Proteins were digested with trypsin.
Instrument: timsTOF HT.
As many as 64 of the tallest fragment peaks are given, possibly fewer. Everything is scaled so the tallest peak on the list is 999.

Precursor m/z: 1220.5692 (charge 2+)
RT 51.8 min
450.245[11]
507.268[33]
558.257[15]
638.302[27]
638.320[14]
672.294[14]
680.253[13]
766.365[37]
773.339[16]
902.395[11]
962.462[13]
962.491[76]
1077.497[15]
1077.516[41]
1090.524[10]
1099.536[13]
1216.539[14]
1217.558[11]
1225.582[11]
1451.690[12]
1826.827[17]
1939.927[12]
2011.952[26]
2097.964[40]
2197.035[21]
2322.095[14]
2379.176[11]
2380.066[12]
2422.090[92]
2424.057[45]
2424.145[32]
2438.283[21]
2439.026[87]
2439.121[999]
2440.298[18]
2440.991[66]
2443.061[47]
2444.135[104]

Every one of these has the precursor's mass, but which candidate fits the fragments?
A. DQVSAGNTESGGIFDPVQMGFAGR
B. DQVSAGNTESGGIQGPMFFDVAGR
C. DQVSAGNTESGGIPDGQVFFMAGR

A = DQVSAGNTESGGIFDPVQMGFAGR. Matched b and y ions per candidate: 15 for A, 9 for B and 9 for C.

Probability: 99%
Explained peaks: y4 at 450.25 | y5 at 507.27 | b6 at 558.26 | y6 at 638.30 | b7 at 672.29 | y7 at 766.37 | b8 at 773.34 | b9 at 902.40 | y9 at 962.49 | y10 at 1077.52 | y22-17^2 at 1090.52 | b13 at 1216.54 | y14 at 1451.69 | y19 at 1939.93 | y21 at 2097.96 | y22 at 2197.04